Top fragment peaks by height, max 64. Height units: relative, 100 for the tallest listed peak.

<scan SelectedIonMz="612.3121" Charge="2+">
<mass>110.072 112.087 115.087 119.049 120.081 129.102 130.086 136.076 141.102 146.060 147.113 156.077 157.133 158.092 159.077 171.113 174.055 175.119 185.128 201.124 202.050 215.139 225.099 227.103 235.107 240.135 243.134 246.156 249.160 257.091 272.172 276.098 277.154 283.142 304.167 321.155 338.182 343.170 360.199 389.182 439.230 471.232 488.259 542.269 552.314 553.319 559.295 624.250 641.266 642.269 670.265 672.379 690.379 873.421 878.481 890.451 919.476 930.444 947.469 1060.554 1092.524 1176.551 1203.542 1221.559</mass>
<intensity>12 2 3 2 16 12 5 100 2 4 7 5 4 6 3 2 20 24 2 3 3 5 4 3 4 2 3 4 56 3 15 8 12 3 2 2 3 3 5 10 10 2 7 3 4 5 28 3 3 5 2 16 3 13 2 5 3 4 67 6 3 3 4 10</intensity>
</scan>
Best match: YLGW[Dioxidation]IAQNAR
Match probability: 0.90
Other candidates: nothing close
Modified residues: dioxidation on W4; Explained intensity: 65%; Cleavages seen: 9 of 9; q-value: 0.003
Explained peaks:
| m/z | ion |
|---|---|
| 175.119 | y1 |
| 246.156 | y2 |
| 360.199 | y3 |
| 488.259 | y4 |
| 559.295 | y5 |
| 672.379 | y6 |
| 890.451 | y7 |
| 947.469 | y8 |
| 1060.554 | y9 |
| 277.154 | b2 |
| 158.092 | y1-NH3 |
| 343.170 | y3-NH3 |
| 471.232 | y4-NH3 |
| 542.269 | y5-NH3 |
| 873.421 | y7-NH3 |
| 930.444 | y8-NH3 |
| 249.160 | a2 |
| 157.133 | internal IA-CO |
| 171.113 | internal LG |
| 185.128 | internal IA |
| 276.098 | internal GW[Dioxidation] |
| 389.182 | internal LGW[Dioxidation] |
| 112.087 | immonium R-NH3 |
| 136.076 | immonium Y |

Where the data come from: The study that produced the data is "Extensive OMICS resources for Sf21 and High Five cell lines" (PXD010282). Species listed for the study: Spodoptera frugiperda and Trichoplusia ni. Conditions of this sample: strain: Sf21; material: cells; extract: tryptic peptides, high pH reversed-phase prefractionated; method: MaxQuant Andromeda peak list, HCD FTMS. Digestion protease: trypsin. Fragment m/z values are singly charged equivalents where a charge could be assigned, and as recorded otherwise.